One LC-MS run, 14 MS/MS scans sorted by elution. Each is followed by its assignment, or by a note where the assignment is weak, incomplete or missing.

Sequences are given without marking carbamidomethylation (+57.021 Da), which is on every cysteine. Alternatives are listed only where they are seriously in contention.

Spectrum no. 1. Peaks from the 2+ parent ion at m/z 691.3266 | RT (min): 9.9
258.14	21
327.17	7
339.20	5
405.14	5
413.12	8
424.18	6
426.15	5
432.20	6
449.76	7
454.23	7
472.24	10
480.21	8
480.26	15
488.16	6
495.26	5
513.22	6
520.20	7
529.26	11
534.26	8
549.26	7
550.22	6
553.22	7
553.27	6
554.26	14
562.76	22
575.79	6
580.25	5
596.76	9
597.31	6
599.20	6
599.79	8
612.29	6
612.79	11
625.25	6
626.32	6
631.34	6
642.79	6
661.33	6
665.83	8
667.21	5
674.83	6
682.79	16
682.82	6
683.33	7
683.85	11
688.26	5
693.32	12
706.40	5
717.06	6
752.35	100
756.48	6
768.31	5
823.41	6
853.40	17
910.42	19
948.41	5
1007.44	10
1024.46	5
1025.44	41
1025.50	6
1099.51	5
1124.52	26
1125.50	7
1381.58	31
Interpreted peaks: 495.26 (y5); 752.35 (y7 +PC); 853.40 (y8 +T); 910.42 (y9 +G); 1025.44 (y10 +D); 513.22 (y10++); 1124.52 (y11 +V); 562.76 (y11++); 612.29 (y12++ +V); 258.14 (b3 +SAV); 472.24 (b5 +VD); 529.26 (b6 +G); 1024.46 (b10); 1007.44 (y10-H2O); 554.26 (y11-NH3++); 339.20 (b4-H2O); 454.23 (b5-H2O); 682.82 (p-NH3++); 683.33 (p-NH3++ isotope)
Peptide: SAVVDGTPCHPGGK
Match confidence: firm

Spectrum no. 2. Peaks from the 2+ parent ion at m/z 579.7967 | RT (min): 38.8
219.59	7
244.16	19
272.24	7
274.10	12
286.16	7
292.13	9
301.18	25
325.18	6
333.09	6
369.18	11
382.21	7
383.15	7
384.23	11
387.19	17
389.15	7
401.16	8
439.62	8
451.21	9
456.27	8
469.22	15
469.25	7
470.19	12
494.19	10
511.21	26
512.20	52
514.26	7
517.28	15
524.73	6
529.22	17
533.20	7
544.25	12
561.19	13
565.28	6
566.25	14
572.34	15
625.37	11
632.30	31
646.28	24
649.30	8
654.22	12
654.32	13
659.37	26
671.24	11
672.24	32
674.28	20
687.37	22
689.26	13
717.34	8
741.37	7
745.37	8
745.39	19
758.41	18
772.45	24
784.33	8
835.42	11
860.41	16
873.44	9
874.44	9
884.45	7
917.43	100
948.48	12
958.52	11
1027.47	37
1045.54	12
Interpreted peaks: 244.16 (y2 +PK); 517.28 (y4 +CI); 632.30 (y5 +D); 745.39 (y6 +L); 860.41 (y7 +D); 917.43 (y8 +G); 784.33 (b7-H2O); 389.15 (internal-LDC); 401.16 (internal-GDLD)
Peptide: IQGDLDCIPK
Match confidence: firm
Probable co-eluting peptide: LSGEISGLTPGK [z=2] - 301.18 (y3); 659.37 (y7); 772.45 (y8); 958.52 (y10)

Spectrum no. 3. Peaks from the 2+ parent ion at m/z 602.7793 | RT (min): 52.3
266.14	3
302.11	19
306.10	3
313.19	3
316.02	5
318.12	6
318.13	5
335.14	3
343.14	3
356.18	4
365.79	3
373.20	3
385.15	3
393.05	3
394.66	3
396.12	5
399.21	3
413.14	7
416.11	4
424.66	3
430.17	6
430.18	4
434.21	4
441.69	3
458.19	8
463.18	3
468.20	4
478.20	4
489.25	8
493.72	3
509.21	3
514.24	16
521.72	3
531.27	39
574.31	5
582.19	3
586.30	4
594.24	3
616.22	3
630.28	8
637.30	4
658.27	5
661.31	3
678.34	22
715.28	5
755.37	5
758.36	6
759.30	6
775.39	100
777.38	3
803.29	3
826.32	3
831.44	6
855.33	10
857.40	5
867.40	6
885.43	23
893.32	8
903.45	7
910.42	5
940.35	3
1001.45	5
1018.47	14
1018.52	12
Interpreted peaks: 335.14 (y2 +CR); 434.21 (y3 +V); 531.27 (y4 +P); 266.14 (y4++); 678.34 (y5 +F); 775.39 (y6 +P); 903.45 (y7 +Q); 1018.47 (y8 +D); 302.11 (b2 +WD); 430.17 (b3 +Q); 318.12 (y2-NH3); 514.24 (y4-NH3); 661.31 (y5-NH3); 758.36 (y6-NH3); 1001.45 (y8-NH3); 413.14 (b3-NH3); 509.21 (b4-H2O)
Peptide: WDQPFPVCR
Match confidence: firm

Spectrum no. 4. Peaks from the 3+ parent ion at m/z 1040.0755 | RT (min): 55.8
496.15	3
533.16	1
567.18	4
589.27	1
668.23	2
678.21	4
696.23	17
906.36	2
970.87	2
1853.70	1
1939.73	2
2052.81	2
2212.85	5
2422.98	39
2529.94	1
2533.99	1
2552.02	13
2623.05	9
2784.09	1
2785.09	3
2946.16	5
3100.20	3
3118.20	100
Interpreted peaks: 589.27 (y5); 1939.73 (y17); 2052.81 (y18 +L); 2212.85 (y19 +C); 2422.98 (y21 +PI); 2552.02 (y22 +E); 2623.05 (y23 +A); 2946.16 (y25 +YC); 496.15 (b4); 567.18 (b5 +A); 696.23 (b6 +E); 906.36 (b8 +PI); 2529.94 (b22); 678.21 (b6-H2O); 668.23 (a6); 3118.20 (p)
Peptide: GDYCAEPICLSGCSEEHGFCEAPGQCK
Match confidence: good

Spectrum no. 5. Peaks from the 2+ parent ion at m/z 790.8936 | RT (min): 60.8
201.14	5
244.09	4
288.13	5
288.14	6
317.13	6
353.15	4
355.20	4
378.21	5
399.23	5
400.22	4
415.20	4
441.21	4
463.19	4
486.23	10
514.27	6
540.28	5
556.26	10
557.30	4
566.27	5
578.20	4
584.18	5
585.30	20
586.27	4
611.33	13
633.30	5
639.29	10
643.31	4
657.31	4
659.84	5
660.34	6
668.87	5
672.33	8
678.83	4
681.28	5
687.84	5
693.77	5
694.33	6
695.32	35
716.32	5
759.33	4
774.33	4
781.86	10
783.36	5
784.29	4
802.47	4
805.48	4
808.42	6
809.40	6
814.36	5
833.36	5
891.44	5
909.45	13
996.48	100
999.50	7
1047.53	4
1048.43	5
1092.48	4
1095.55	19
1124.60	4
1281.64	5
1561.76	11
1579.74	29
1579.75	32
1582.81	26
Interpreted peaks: 695.32 (y7); 909.45 (y9 +TI); 996.48 (y10 +S); 1095.55 (y11 +V); 1281.64 (y12 +W); 486.23 (b4); 585.30 (b5 +V); 672.33 (b6 +S); 891.44 (y9-H2O); 557.30 (a5); 415.20 (internal-EWV)
Peptide: GLEWVSTIGTSSSEK
Match confidence: good

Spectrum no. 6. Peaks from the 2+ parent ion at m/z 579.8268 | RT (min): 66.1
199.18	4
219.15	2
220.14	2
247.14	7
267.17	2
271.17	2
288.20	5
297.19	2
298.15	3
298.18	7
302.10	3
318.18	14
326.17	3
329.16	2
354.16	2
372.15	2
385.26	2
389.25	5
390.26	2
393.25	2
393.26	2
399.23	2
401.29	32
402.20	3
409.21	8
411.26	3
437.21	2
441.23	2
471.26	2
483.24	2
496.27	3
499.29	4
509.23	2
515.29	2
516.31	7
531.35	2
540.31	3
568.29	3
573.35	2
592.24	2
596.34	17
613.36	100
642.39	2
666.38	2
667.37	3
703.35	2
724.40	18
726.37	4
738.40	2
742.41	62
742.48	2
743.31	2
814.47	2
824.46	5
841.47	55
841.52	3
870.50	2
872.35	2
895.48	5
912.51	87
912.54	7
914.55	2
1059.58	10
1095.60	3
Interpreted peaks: 288.20 (y2 +IR); 401.29 (y3 +L); 516.31 (y4 +D); 613.36 (y5 +P); 742.41 (y6 +E); 841.47 (y7 +V); 912.51 (y8 +A); 1059.58 (y9 +F); 247.14 (b2 +VF); 318.18 (b3 +A); 271.17 (y2-NH3); 499.29 (y4-NH3); 596.34 (y5-NH3); 724.40 (y6-H2O); 895.48 (y8-NH3); 219.15 (a2); 326.17 (internal-VEP)
Peptide: VFAVEPDLIR
Match confidence: firm

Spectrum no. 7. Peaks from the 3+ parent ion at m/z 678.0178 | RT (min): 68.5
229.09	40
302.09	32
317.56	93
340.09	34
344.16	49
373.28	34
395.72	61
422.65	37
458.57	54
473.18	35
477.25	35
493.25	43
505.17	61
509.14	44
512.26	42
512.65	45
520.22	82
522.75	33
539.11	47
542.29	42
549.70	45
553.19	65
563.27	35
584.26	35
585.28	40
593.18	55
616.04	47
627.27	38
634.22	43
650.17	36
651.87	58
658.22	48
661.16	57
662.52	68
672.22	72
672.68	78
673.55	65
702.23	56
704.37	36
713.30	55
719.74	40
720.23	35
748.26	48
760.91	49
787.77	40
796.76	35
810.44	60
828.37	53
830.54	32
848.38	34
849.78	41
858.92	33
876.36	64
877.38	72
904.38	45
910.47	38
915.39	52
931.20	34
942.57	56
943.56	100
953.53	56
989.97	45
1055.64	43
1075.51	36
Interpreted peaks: 373.28 (y3 +LIK); 942.57 (y8); 1055.64 (y9 +I); 760.91 (y13++); 713.30 (b6); 876.36 (b7 +Y); 651.87 (y11-NH3++)
Peptide: HPNYNSYTINNDILLIK
Match confidence: good

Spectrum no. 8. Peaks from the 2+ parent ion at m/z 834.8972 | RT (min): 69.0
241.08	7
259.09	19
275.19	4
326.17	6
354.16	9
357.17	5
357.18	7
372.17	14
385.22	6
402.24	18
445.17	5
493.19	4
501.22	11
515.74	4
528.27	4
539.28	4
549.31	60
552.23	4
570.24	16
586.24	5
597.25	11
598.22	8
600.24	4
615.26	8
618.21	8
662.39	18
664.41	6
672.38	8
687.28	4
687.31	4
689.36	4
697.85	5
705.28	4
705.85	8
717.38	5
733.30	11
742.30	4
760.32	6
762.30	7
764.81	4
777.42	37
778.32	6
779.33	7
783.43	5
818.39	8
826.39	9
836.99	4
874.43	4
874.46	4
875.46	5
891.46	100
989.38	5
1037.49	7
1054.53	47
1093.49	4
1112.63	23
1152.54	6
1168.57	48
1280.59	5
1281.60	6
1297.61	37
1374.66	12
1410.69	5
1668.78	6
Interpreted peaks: 402.24 (y3 +QVR); 549.31 (y4 +F); 662.39 (y5 +I); 777.42 (y6 +D); 891.46 (y7 +N); 1054.53 (y8 +Y); 1168.57 (y9 +N); 1297.61 (y10 +E); 1410.69 (y11 +I); 705.85 (y11++); 259.09 (b2 +EE); 372.17 (b3 +I); 501.22 (b4 +E); 615.26 (b5 +N); 778.32 (b6 +Y); 385.22 (y3-NH3); 874.43 (y7-NH3); 1037.49 (y8-NH3); 1280.59 (y10-NH3); 241.08 (b2-H2O); 354.16 (b3-H2O); 597.25 (b5-H2O); 598.22 (b5-NH3); 989.38 (b8-H2O); 826.39 (p-NH3++); 1668.78 (p); 1281.60 (y10-NH3 isotope)
Peptide: EEIENYNDIFQVR
Match confidence: firm

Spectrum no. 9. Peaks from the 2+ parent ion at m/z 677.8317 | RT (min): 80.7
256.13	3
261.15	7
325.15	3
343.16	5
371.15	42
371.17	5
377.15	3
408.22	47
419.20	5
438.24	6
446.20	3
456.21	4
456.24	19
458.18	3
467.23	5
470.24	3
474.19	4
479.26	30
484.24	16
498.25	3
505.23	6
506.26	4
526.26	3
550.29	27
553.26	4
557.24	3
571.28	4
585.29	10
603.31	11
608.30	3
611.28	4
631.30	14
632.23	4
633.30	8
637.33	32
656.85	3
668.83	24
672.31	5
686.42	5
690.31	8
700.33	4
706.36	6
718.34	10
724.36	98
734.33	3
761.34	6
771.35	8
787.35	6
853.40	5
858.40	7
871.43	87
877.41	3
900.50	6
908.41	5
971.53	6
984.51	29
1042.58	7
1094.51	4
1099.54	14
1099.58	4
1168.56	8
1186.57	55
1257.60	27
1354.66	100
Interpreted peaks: 550.29 (y4); 637.33 (y5 +S); 724.36 (y6 +S); 871.43 (y7 +F); 984.51 (y8 +L); 1099.54 (y9 +D); 256.13 (b3 +ASP); 371.15 (b4 +D); 484.24 (b5 +L); 631.30 (b6 +F); 718.34 (b7 +S); 633.30 (y11-H2O++); 700.33 (b7-H2O); 787.35 (b8-H2O); 343.16 (a4); 456.24 (a5); 603.31 (a6); 668.83 (p-H2O++); 1354.66 (p)
Peptide: ASPDLFSSVEFR
Match confidence: fair

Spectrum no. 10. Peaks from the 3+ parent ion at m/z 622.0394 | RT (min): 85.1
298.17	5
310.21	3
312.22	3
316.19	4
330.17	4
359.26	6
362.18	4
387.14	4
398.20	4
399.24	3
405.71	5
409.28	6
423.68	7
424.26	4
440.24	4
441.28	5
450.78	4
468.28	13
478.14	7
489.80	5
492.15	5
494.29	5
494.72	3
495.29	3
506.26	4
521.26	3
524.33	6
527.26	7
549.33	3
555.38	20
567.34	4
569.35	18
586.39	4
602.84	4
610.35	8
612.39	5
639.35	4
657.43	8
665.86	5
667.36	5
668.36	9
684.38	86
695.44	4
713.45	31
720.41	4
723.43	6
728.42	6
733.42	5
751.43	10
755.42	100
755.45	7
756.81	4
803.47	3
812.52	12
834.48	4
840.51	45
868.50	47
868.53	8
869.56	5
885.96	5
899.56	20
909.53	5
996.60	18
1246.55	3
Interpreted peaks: 359.26 (y3 +IVK); 555.38 (y5 +PV); 713.45 (y7 +GT); 812.52 (y8 +V); 899.56 (y9 +S); 996.60 (y10 +P); 569.35 (b4); 684.38 (b5 +D); 755.42 (b6 +A); 868.50 (b7 +L); 695.44 (y7-H2O); 489.80 (y10-H2O++); 667.36 (b5-NH3); 840.51 (a7); 298.17 (internal-LPS); 310.21 (internal-PVI); 409.28 (internal-PVIV)
Peptide: RWLLDALPSVGTPVIVK
Match confidence: tentative
Runners-up: RWILDALPSVGTPVIVK [tentative]
These differ only by I and L, which have the same mass.

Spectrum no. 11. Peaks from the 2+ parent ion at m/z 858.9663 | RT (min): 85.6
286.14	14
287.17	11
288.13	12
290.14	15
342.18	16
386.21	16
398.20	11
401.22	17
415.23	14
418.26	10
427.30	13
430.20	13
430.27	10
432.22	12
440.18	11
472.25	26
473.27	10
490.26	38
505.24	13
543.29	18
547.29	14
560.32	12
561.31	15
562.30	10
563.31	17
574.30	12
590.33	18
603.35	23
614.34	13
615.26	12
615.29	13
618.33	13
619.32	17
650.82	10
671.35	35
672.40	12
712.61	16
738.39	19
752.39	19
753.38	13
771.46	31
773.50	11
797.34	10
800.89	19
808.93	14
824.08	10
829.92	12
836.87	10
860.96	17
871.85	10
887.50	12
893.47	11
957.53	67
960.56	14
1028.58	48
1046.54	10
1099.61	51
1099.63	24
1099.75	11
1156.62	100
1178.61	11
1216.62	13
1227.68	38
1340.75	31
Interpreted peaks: 430.27 (y4); 672.40 (y6 +LE); 771.46 (y7 +V); 957.53 (y9 +AD); 1028.58 (y10 +A); 1099.61 (y11 +A); 1156.62 (y12 +G); 1227.68 (y13 +A); 614.34 (y13++); 1340.75 (y14 +L); 490.26 (b5); 561.31 (b6 +A); 618.33 (b7 +G); 472.25 (b5-H2O); 543.29 (b6-H2O); 671.35 (b8-H2O); 590.33 (a7); 286.14 (internal-ADV)
Peptide: ASAFLAGAAADVLEVGVR
Match confidence: firm

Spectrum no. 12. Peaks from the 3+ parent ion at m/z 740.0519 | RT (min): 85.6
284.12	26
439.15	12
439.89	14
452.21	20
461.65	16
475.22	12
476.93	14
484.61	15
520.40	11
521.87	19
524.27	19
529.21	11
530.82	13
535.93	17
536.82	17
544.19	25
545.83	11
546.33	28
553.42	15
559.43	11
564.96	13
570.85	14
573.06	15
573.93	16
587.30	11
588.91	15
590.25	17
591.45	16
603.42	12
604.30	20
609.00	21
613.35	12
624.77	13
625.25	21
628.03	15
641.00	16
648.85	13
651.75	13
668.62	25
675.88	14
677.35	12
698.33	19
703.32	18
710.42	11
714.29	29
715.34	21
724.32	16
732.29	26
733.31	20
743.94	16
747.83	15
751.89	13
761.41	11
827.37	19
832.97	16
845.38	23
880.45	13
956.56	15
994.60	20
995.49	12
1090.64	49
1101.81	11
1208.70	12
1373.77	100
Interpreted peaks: 1090.64 (y10); 545.83 (y10++); 1373.77 (y13 +PGE); 743.94 (y14++ +L); 732.29 (b7); 845.38 (b8 +L); 536.82 (y10-H2O++); 544.19 (b5-H2O); 714.29 (b7-H2O); 827.37 (b8-H2O); 284.12 (internal-PGE); 452.21 (internal-PGEPA)
Peptide: EESESVALPGEPATLTFTVLK
Match confidence: tentative

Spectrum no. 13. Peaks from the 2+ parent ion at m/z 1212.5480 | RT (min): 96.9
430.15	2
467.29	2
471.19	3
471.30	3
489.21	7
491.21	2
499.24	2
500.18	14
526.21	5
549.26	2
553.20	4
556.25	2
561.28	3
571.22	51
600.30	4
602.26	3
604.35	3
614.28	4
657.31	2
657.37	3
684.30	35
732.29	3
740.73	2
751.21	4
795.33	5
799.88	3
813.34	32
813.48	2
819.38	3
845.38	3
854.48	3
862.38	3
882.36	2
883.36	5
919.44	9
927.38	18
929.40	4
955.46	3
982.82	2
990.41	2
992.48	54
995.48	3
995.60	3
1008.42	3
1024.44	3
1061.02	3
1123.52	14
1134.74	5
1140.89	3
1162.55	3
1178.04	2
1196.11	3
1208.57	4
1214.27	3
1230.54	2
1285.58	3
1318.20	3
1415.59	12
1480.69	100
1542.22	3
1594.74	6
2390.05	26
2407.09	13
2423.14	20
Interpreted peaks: 556.25 (y4); 992.48 (y8); 1123.52 (y9 +M); 1480.69 (y12 +PPY); 1594.74 (y13 +N); 862.38 (y14++ +E); 927.38 (b9-NH3); 1024.44 (b10-NH3); 1415.59 (b13-NH3); 489.21 (internal-PPYM)
Peptide: CLGDAALENPPYMPPLESMYR
Match confidence: good

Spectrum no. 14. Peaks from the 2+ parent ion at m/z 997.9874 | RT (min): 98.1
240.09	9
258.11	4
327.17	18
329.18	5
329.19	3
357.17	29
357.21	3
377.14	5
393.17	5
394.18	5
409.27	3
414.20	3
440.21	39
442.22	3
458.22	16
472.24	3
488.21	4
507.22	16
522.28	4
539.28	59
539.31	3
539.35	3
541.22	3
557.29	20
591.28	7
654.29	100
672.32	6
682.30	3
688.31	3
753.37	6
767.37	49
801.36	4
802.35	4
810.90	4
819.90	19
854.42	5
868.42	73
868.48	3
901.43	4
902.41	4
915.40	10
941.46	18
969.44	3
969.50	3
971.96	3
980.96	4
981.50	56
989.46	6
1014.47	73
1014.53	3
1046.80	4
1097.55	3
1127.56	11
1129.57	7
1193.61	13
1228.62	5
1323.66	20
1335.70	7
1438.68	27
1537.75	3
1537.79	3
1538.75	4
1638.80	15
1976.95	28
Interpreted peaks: 507.22 (y4); 654.29 (y5 +F); 767.37 (y6 +I); 868.42 (y7 +T); 981.50 (y8 +L); 1323.66 (y11 +ENV); 1438.68 (y12 +D); 1537.75 (y13 +V); 1638.80 (y14 +T); 819.90 (y14++); 941.46 (y17++ +SGV); 258.11 (b3 +(+42.01)-ASG); 357.17 (b4 +V); 458.22 (b5 +T); 557.29 (b6 +V); 672.32 (b7 +D); 801.36 (b8 +E); 915.40 (b9 +N); 1014.47 (b10 +V); 1127.56 (b11 +L); 810.90 (y14-H2O++); 240.09 (b3-H2O); 440.21 (b5-H2O); 539.28 (b6-H2O); 329.18 (a4); 357.21 (internal-GVTV); 377.14 (internal-FND); 1538.75 (y13 isotope)
Peptide: (+42.01)-ASGVTVDENVLTIFNDMK
Match confidence: firm

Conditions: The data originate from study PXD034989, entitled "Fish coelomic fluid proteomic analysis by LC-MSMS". Proteins were proteolysed with trypsin. Instrument used: timsTOF Pro.